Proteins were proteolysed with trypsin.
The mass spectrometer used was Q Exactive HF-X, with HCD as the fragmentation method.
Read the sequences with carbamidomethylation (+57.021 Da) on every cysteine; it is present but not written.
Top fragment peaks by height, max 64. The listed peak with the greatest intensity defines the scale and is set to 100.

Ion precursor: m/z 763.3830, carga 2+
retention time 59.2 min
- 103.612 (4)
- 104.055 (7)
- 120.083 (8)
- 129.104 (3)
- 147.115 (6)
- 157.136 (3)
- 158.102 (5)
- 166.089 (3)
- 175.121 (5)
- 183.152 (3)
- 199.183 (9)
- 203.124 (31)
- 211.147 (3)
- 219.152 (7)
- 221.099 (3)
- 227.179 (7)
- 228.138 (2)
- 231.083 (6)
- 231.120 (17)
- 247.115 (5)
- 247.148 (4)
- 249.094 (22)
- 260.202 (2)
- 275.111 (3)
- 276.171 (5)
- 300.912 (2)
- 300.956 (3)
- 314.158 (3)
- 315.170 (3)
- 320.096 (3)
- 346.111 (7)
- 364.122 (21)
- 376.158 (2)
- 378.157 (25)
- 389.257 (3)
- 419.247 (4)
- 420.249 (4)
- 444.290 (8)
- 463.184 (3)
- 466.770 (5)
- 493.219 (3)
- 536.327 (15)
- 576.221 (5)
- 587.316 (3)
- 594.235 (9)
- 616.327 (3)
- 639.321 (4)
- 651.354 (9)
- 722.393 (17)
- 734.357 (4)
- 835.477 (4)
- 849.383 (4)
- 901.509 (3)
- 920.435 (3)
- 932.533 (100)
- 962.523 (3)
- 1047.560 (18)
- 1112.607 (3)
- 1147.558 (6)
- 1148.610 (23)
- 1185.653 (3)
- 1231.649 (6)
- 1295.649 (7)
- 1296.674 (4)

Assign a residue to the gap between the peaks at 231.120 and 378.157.
With a residue mass of 147.035, methionine (M) with oxidation matches the gap of 147.037.

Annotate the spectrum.
175.121 y1
276.171 y2
389.257 y3
536.327 y4
651.354 y5
722.393 y6
835.477 y7
932.533 y8
466.770 y8(2+)
1047.560 y9
1148.610 y10
1295.649 y11
231.120 b2
378.157 b3
594.235 b5
1231.649 y11-64
639.321 y11-18(2+)
314.158 b3-64
576.221 b5-18
203.124 a2
183.152 int. PI-28
211.147 int. PI
221.099 int. M(ox)T-28
231.083 int. M(ox)T-18
247.115 int. VM(ox)
249.094 int. M(ox)T
346.111 int. M(ox)TD-18
364.122 int. M(ox)TD
104.055 immonium M
120.083 immonium F

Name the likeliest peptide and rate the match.
MVM(ox)TDPIADFLTR
P(correct): 98%